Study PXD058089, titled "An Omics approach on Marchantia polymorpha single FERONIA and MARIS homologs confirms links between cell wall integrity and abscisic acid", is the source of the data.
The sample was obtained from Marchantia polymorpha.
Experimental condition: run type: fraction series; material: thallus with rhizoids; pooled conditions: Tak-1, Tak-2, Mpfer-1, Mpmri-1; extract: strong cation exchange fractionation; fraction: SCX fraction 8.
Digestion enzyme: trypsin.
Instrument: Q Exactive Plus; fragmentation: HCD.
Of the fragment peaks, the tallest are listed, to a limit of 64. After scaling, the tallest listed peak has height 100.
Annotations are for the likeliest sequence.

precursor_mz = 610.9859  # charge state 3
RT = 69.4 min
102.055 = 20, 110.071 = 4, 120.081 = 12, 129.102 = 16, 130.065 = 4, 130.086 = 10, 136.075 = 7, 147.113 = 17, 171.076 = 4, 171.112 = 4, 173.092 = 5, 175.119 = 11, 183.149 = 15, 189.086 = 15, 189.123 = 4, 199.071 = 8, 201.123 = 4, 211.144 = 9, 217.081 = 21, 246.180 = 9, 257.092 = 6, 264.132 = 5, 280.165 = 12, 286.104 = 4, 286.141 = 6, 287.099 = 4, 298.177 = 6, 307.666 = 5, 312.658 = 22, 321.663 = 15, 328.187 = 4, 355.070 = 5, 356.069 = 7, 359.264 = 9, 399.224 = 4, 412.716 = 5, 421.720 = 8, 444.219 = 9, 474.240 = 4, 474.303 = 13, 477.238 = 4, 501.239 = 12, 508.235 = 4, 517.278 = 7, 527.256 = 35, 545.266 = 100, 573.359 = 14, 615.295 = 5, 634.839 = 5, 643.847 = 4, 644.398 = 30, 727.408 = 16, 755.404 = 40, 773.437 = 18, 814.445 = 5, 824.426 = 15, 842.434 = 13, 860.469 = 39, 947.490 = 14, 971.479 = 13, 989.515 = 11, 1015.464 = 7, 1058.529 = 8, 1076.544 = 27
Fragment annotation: {"147.113": "y1+ +K", "246.180": "y2+ +V", "359.264": "y3+ +L", "573.359": "y5+ +VD", "644.398": "y6+ +A", "773.437": "y7+ +E", "860.469": "y8+ +S", "989.515": "y9+ +E", "1076.544": "y10+ +S", "643.847": "y12++ +PL", "444.219": "b4+", "545.266": "b5+ +T", "321.663": "b6++ +P", "755.404": "b7+ +L", "842.434": "b8+ +S", "421.720": "b8++", "971.479": "b9+ +E", "129.102": "y1-H2O+", "130.086": "y1-NH3+", "634.839": "y12-H2O++", "527.256": "b5-H2O+", "264.132": "b5-H2O++", "312.658": "b6-H2O++", "824.426": "b8-H2O+", "412.716": "b8-H2O++", "477.238": "b9-H2O++", "727.408": "a7+", "814.445": "a8+", "171.112": "int(AV)", "173.092": "int(AT)", "183.149": "int(PL-CO)", "189.086": "int(ES-CO)", "199.071": "int(ES-H2O)", "201.123": "int(LS)", "211.144": "int(PL)", "217.081": "int(ES)", "280.165": "int(PLS-H2O)", "286.141": "int(AVD)", "298.177": "int(PLS)", "328.187": "int(VDL)", "399.224": "int(TPLS)", "102.055": "imm. E"}
Top candidate: RESATPLSESEAVDLVK
ID confidence: high, 99%
Elemental formula: C77H131N21O30
Share of listed intensity explained: 81%
Backbone bonds with an ion: 12 of 16
Observed mass: 1829.936 Da
Stretches of unproven order: R1-A4, V13-D14